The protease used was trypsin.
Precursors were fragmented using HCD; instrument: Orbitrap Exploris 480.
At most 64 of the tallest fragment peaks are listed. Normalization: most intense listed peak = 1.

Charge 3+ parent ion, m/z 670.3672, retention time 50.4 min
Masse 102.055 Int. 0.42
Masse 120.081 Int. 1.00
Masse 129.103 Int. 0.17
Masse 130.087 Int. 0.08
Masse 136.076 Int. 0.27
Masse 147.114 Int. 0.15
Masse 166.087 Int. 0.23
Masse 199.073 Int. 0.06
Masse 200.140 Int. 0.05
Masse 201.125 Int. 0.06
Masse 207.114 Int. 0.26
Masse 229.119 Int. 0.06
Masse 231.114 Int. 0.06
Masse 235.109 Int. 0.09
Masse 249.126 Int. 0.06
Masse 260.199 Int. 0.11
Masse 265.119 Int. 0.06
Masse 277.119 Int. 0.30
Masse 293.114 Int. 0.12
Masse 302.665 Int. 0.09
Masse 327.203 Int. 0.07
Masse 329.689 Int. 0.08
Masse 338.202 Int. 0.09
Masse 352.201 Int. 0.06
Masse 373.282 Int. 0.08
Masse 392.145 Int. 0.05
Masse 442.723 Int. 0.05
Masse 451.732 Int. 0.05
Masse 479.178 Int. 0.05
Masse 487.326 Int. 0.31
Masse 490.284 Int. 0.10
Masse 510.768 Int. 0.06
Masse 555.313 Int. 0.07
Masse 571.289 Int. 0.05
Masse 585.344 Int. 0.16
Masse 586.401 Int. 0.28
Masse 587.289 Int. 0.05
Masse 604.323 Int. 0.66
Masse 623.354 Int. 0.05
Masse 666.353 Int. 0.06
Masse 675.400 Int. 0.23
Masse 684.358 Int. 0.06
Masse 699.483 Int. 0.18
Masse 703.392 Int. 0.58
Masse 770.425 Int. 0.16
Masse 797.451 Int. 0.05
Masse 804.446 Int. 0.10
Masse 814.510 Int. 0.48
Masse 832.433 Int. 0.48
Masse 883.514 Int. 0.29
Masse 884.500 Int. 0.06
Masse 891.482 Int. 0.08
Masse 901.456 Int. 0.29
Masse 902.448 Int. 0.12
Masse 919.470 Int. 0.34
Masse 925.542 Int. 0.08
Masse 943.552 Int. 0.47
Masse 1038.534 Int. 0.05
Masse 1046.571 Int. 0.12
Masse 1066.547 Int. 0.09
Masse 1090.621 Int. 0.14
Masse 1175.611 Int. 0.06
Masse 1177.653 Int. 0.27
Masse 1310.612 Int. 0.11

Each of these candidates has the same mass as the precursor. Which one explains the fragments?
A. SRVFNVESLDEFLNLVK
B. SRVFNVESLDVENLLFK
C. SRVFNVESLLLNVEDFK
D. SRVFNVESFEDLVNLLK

It is D, SRVFNVESFEDLVNLLK.

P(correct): 0.99
Ions assigned:
102.055 imm E
120.081 imm F
129.103 y1-H2O
130.087 y1-NH3
147.114 y1
201.125 internal VE-CO
207.114 internal SF-CO
229.119 internal VE
235.109 internal SF
249.126 internal FE-CO
260.199 y2
277.119 internal FE
302.665 b5^2
327.203 internal LVN
352.201 b6^2
373.282 y3
392.145 internal FED
479.178 internal SFED
487.326 y4
490.284 b4
586.401 y5
604.323 b5
675.400 a6
699.483 y6
703.392 b6
804.446 a7
814.510 y7
832.433 b7
901.456 b8-H2O
902.448 b8-NH3
919.470 b8
925.542 y8-H2O
943.552 y8
1066.547 b9
1090.621 y9
1177.653 y10
1310.612 b11